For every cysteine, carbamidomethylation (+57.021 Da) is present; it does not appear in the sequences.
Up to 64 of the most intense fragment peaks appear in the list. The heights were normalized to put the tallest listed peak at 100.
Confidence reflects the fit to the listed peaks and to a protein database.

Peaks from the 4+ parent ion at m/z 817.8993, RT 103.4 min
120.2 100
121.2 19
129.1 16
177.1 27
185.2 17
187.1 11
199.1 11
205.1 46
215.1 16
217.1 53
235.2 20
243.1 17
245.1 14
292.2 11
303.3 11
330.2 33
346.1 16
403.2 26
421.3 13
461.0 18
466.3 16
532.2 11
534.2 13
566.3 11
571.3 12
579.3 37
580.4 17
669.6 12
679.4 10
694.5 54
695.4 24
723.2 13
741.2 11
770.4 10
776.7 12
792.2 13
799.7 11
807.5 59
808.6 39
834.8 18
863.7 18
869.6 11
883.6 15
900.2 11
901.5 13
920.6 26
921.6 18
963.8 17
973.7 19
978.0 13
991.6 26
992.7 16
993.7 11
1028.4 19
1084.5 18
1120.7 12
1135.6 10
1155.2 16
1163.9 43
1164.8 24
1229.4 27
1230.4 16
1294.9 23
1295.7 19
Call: FGFSEIMMGTLEKDTTSGTDEALLDIYRK
ID confidence: near certain, 99%
Modified residues: none | Molecular formula: C143H226N34O49S2 | Explained intensity: 57% | Backbone bonds with an ion: 15 of 28 | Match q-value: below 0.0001 | Taxon: Mycolicibacterium smegmatis | Neutral mass: 3267.568 Da | Stretches of unproven order: F1-G2, F3-E5, G9-L11, K13-D20, R28-K29
Identified fragments: 120.2 Imm-F, 129.1 y1-H2O, 177.1 a2, 187.1 b2-H2O, 205.1 b2, 303.3 y2, 421.3 b4-H2O, 461.0 y7 2+, 466.3 y3, 579.3 y4, 580.4 y4 isotope, 694.5 y5, 695.4 y5 isotope, 807.5 y6, 808.6 y6 isotope, 863.7 y23 3+, 901.5 y24 3+, 920.6 y7, 921.6 y7 isotope, 963.8 y17 2+, 991.6 y8, 992.7 y8 isotope, 1028.4 y18 2+, 1084.5 y19 2+ or b10-NH3, 1120.7 y9, 1163.9 y21 2+, 1229.4 y22 2+, 1294.9 y23 2+

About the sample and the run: Species of origin: Mycolicibacterium smegmatis. Experimental condition: material: whole cells; medium: Middlebrook 7H9; time: mid-exponential phase (OD600 0.8); genotype: wild type. The sample was digested using trypsin. Data were collected on Orbitrap Fusion. Fragment m/z values are accurate only to about 0.5.